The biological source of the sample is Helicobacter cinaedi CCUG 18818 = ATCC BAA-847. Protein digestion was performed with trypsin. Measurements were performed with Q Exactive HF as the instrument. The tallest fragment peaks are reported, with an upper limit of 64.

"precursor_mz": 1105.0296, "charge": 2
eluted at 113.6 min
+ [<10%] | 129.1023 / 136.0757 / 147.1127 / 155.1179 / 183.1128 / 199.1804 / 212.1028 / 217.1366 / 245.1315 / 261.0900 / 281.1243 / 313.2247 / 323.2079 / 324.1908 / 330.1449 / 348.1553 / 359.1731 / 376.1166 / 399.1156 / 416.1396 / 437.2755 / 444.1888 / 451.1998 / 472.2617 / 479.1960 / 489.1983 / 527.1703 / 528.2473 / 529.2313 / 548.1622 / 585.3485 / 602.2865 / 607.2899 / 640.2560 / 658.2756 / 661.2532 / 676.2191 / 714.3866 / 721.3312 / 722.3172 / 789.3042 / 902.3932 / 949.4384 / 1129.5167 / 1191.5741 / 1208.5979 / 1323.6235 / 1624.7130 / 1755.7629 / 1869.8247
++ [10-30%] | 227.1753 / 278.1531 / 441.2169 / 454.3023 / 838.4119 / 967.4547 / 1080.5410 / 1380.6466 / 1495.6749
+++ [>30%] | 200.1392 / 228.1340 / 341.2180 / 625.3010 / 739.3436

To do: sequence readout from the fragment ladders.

The 2+ precursor ion, m/z 1105.0296, has neutral mass 2208.045 Da.

The y series goes from the C-terminus, and its starting value is water plus a proton (19.018):
y1 147.1127: +128.0949 = K
y2 278.1531: +131.0404 = M
y3 441.2169: +163.0638 = Y
y4 528.2473: +87.0304 = S
y5 625.3010: +97.0537 = P
y6 739.3436: +114.0426 = N
y7 838.4119: +99.0683 = V
y8 967.4547: +129.0428 = E
y9 1080.5410: +113.0863 = L/I
y10 1208.5979: +128.0569 = Q
y11 1323.6235: +115.0256 = D
y12 1380.6466: +57.0231 = G
y13 1495.6749: +115.0283 = D
y14 1624.7130: +129.0381 = E
y15 1755.7629: +131.0499 = M
Last y -> MH+ (whole peptide): 453.29 = a gap, not read here

Starting from a proton (1.007), the b series reads from the N-terminus:
b2 228.1340: +227.1267 = a gap, perhaps A + R, or L/I + N, or Q + V
b3 341.2180: +113.0840 = L/I
b4 454.3023: +113.0843 = L/I
b5 585.3485: +131.0462 = M
b6 714.3866: +129.0381 = E
b 1129.5167: +415.1301 = a gap, not read here

That gives [227.1267 Da]LLMEDGDQLEVNPSYMK; these steps do not settle the rest. L = Leu or Ile.

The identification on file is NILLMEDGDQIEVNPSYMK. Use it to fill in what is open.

NI accounts for the 227.1267 gap (calc. 227.127).
Peptide mass: 2208.044 Da (calculated).

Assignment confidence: high
Ion assignments: y1-H2O (129.1023), imm Y (136.0757), y1 (147.1127), int IL-CO (199.1804), a2 (200.1392), int NP (212.1028), int LM-CO (217.1366), int IL (227.1753), b2 (228.1340), int LM (245.1315), int ME (261.0900), y2 (278.1531), a3 (313.2247), b3-H2O (323.2079), b3-NH3 (324.1908), int PSY-H2O (330.1449), b3 (341.2180), int PSY (348.1553), int MED (376.1166), int DGDQ (416.1396), b4-NH3 (437.2755), y3 (441.2169), b4 (454.3023), int PSYM (479.1960), int LMED (489.1983), y4 (528.2473), b5 (585.3485), y5-H2O (607.2899), y5 (625.3010), b6 (714.3866), y6-H2O (721.3312), y6-NH3 (722.3172), y6 (739.3436), y7 (838.4119), y8-H2O (949.4384), y8 (967.4547), y9 (1080.5410), b10 (1129.5167), y10-NH3 (1191.5741), y10 (1208.5979), y11 (1323.6235), y12 (1380.6466), y13 (1495.6749), y14 (1624.7130), y15 (1755.7629)